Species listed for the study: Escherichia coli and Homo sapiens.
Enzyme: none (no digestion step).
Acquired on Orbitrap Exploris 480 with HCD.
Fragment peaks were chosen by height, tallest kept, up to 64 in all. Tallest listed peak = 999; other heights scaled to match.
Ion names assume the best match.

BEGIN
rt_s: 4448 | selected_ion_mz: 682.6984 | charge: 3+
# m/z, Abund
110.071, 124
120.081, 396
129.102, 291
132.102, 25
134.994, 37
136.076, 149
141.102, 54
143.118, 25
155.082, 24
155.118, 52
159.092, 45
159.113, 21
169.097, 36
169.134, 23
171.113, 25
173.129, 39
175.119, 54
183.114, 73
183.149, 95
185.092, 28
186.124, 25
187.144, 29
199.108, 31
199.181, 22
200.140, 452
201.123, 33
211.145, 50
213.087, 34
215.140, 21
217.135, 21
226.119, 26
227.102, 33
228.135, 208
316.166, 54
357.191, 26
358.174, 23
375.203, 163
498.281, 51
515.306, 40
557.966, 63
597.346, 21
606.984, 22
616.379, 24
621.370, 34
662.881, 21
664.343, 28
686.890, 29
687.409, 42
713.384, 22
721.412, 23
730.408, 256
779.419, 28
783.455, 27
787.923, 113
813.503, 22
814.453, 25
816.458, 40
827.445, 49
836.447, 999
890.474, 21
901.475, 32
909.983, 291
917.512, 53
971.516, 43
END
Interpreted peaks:
y1 175.119
y4 515.306
y11^2 621.370
y12^2 686.890
y13^2 730.408
y14^2 787.923
y15^2 836.447
y15^3 557.966
y16^2 909.983
b2 228.135
b3 375.203
y4-NH3 498.281
y5-NH3 597.346
y15-H2O^2 827.445
y16-NH3^2 901.475
b3-H2O 357.191
b3-NH3 358.174
a2 200.140
int PS 185.092
int PD 213.087
imm F 120.081
Top candidate: NLFPDSMTATQLLVPSRR (90%)
Modifications: none
Elemental formula: C89H148N26O27S
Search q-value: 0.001
Protein's organism: Homo sapiens
Neutral mass: 2045.073 Da